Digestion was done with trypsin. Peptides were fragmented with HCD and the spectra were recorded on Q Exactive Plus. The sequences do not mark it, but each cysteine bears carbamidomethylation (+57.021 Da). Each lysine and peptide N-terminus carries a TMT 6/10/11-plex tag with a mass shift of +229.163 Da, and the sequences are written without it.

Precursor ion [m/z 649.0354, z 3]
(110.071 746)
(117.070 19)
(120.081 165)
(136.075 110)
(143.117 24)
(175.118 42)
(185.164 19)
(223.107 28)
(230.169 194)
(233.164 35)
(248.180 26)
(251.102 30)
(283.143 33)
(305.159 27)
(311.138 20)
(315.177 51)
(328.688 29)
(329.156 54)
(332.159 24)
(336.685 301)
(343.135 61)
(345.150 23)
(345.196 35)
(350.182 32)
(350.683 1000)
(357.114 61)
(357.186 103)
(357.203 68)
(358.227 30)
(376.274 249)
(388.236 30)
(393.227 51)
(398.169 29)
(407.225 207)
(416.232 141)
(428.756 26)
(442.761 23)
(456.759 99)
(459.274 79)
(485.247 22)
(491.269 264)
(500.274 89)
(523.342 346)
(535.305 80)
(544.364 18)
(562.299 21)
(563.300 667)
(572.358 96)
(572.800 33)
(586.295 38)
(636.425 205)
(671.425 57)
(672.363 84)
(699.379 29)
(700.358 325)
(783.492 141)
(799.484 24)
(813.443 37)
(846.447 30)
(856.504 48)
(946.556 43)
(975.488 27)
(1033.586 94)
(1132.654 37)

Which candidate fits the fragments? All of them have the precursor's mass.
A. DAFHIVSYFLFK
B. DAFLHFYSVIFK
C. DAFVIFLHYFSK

A
The matched b and y ions number 16 for A, 10 for B and 4 for C.

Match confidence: 99%
Fragment matches: {"b4²⁺": 350.683, "immonium H": 110.071, "b3": 563.300, "y2": 523.342, "b4": 700.358, "b7-H2O²⁺": 491.269, "y1": 376.274, "b5²⁺": 407.225, "y3": 636.425, "tag ion": 230.169, "immonium F": 120.081, "b2": 416.232, "y4": 783.492, "immonium Y": 136.075, "b6²⁺": 456.759, "y6": 1033.586, "b7²⁺": 500.274, "a4": 672.363, "a3": 535.305, "y5": 946.556, "y7": 1132.654, "b5": 813.443, "b1": 345.196, "internal-YF-CO": 283.143, "b8-H2O²⁺": 572.800, "internal-SY": 251.102, "a2": 388.236, "internal-SYF": 398.169, "internal-SY-CO": 223.107, "internal-YF": 311.138}